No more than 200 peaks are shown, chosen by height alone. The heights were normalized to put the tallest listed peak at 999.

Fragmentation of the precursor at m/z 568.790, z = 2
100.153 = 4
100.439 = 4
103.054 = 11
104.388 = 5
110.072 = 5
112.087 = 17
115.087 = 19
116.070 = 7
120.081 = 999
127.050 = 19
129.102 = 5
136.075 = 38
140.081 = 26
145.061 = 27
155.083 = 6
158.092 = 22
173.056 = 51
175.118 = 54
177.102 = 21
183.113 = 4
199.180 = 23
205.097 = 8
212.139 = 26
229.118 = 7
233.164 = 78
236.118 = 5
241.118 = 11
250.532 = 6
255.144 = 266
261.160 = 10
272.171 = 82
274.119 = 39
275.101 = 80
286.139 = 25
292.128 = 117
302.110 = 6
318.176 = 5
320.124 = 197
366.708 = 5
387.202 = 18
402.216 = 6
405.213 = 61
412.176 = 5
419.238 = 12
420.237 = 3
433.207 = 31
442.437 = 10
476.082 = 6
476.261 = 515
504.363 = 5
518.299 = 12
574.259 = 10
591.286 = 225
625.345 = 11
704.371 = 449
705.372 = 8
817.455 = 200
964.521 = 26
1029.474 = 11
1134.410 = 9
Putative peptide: [Formyl]-SGFILDGFPR
ID confidence: low, 60%
Close rivals: S[Formyl]GFILDGFPR (very low, 25%)
The fragments leave the site open.
Measured neutral mass: 1135.565 Da
Interpreted peaks (best match): imm R-NH3 112.087 | imm F 120.081 | a2 145.061 | y1-NH3 158.092 | b2 173.056 | y1 175.118 | int. GF-CO 177.102 | int. GF 205.097 | int. LD 229.118 | int. FI-CO 233.164 | y2-NH3 255.144 | int. FI 261.160 | y2 272.171 | int. LDG 286.139 | a3 292.128 | b3-H2O 302.110 | b3 320.124 | y3-NH3 402.216 | a4 405.213 | y3 419.238 | b4 433.207 | y4 476.261 | y5-NH3 574.259 | y5 591.286 | y6 704.371 | y6 13C 705.372 | y7 817.455 | y8 964.521

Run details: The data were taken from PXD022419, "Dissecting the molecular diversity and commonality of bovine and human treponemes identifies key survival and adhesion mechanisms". The sample: material: cell pellet. The proteins had been digested by trypsin. Instrument = Q Exactive.